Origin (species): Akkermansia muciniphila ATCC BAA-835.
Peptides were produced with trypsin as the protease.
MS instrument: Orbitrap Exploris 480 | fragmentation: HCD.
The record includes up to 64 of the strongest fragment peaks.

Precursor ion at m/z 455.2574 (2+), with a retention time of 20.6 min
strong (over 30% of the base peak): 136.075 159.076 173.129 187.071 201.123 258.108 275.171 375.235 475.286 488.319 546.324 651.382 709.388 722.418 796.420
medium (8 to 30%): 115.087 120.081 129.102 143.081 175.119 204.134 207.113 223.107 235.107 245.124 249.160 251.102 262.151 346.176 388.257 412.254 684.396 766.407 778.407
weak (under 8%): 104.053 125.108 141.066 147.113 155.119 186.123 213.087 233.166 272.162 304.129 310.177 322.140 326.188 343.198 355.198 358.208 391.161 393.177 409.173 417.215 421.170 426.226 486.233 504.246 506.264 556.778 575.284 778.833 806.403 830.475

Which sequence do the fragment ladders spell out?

Precursor m/z 455.2574 at 2+ works out to 908.500 Da neutral mass.

y ladder as read from the C-terminus, with water plus a proton (19.018) as the base:
y1 147.113: +128.095 = K
y2 204.134: +57.021 = G
y3 275.171: +71.037 = A
y4 388.257: +113.086 = L/I
y5 475.286: +87.029 = S
y6 546.324: +71.038 = A
y7 709.388: +163.064 = Y
y8 796.420: +87.032 = S
Step from the final y ion to the whole peptide (MH+): 113.09 = L/I

LSYASIAGK is the matched peptide, and its calculated mass is 908.497 Da. The masses do not tell L from I, so that choice is not read from the ladders.

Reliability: near certain, 99%
Assigned peaks:
- 129.10: y1-H2O
- 136.08: immonium Y
- 147.11: y1
- 173.13: a2
- 186.12: y2-H2O
- 201.12: b2
- 204.13: y2
- 272.16: internal-ASI
- 275.17: y3
- 304.13: internal-SYA-H2O
- 322.14: internal-SYA
- 343.20: internal-ASIA
- 346.18: b3-H2O
- 355.20: y7 2+
- 388.26: y4
- 409.17: internal-SYAS
- 417.22: b4-H2O
- 475.29: y5
- 504.25: b5-H2O
- 546.32: y6
- 709.39: y7
- 778.41: y8-H2O
- 796.42: y8